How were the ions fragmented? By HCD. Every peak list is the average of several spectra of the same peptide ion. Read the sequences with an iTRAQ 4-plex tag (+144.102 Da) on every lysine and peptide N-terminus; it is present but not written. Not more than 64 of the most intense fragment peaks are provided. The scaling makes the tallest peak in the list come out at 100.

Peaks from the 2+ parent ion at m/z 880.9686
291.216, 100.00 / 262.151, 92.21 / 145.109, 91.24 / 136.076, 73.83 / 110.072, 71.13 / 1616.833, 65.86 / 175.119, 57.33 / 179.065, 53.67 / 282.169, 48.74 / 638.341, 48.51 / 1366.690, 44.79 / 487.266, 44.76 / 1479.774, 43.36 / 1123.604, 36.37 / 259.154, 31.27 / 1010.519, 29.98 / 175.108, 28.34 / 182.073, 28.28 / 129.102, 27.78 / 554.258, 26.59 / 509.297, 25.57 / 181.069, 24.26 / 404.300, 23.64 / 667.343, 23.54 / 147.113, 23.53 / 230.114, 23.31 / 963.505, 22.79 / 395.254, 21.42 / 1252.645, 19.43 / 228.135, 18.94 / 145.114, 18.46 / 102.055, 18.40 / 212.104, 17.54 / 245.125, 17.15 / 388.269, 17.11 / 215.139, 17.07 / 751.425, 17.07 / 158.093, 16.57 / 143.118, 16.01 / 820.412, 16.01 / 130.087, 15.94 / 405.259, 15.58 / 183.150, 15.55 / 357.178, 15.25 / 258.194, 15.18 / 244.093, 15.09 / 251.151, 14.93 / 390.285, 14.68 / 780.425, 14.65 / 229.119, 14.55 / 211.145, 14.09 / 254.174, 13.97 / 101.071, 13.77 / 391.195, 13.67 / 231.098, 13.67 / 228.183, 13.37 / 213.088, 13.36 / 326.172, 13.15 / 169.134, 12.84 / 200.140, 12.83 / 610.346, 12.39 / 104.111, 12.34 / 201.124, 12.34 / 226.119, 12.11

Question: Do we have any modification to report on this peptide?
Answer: No, none to report.

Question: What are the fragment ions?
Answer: 175.12 y1, 262.15 y2, 391.20 y3, 554.26 y4, 667.34 y5, 780.43 y6, 1010.52 y8, 1123.60 y9, 1252.65 y10, 1366.69 y11, 1479.77 y12, 282.17 b1, 395.25 b2, 509.30 b3, 638.34 b4, 751.43 b5, 158.09 y1-NH3, 245.13 y2-NH3, 963.51 b7-H2O, 254.17 a1, 610.35 a4, 200.14 LN-CO internal, 213.09 ET-H2O internal, 215.14 TI internal, 228.14 LN internal, 231.10 ET internal, 244.09 NE internal, 357.18 LNE internal, 102.06 imm E, 110.07 imm H, 136.08 imm Y, 145.11 intact tag

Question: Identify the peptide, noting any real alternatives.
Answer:
* HLNELETIIYESR (confidence 0.99)